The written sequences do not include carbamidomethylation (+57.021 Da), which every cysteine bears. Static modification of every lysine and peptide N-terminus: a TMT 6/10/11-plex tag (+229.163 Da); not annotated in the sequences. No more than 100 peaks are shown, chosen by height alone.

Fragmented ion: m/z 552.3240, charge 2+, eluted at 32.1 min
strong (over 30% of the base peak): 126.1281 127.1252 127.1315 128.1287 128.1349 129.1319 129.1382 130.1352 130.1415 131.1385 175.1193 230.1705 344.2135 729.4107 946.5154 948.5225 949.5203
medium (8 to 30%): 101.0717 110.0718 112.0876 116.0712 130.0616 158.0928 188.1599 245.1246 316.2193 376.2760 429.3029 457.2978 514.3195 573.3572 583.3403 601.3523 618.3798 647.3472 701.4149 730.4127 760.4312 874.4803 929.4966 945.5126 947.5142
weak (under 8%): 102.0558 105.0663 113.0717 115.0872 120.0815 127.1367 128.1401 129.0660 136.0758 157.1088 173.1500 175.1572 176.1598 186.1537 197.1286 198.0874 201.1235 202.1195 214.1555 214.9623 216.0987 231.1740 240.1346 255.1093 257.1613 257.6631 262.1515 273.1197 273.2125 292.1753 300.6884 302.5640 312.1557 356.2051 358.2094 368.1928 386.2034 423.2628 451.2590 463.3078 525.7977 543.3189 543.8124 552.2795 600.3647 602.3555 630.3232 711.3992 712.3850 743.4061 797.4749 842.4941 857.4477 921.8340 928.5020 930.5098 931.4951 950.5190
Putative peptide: NLGSQLSR [very strong, 99%]
Theoretical neutral mass: 1102.6298 Da
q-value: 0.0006
From protein: Collagen alpha-6(VI) chain (Col6a6, Q8C6K9)
Position in protein: 1365-1372
Protein's organism: Mus musculus
Residues the ladder does not order: none
Labelled peaks: 101.0717: imm(Q), 112.0876: imm(R-NH3), 126.1281: reporter, 127.1252: reporter, 127.1315: reporter, 127.1367: reporter, 128.1287: reporter, 128.1349: reporter, 128.1401: reporter, 129.1319: reporter, 129.1382: reporter, 130.1352: reporter, 130.1415: reporter, 131.1385: reporter, 157.1088: y1-H2O, 158.0928: y1-NH3, 175.1193: y1, 198.0874: SQ-H2O internal, 201.1235: LS internal, 216.0987: SQ internal, 230.1705: intact tag, 231.1740: intact tag iso1, 245.1246: y2-NH3, 255.1093: GSQ-H2O internal, 262.1515: y2, 273.1197: GSQ internal, 316.2193: a1, 344.2135: b1, 358.2094: y3-NH3, 386.2034: LGSQ internal, 429.3029: a2, 457.2978: b2, 514.3195: b3, 543.3189: parent-H2O++, 543.8124: parent-NH3++, 573.3572: a4, 583.3403: b4-H2O, 601.3523: b4, 602.3555: b4 iso1, 630.3232: y6-NH3, 647.3472: y6, 701.4149: a5, 711.3992: b5-H2O, 712.3850: b5-NH3, 729.4107: b5, 730.4127: b5 iso1, 743.4061: y7-NH3, 760.4312: y7, 842.4941: b6

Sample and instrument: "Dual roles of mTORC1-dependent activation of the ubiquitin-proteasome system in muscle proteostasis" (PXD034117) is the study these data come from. This sample is of Mus musculus origin. Conditions of this sample: material: skeletal muscle. The enzyme used for digestion was trypsin. Data were collected on Q Exactive HF.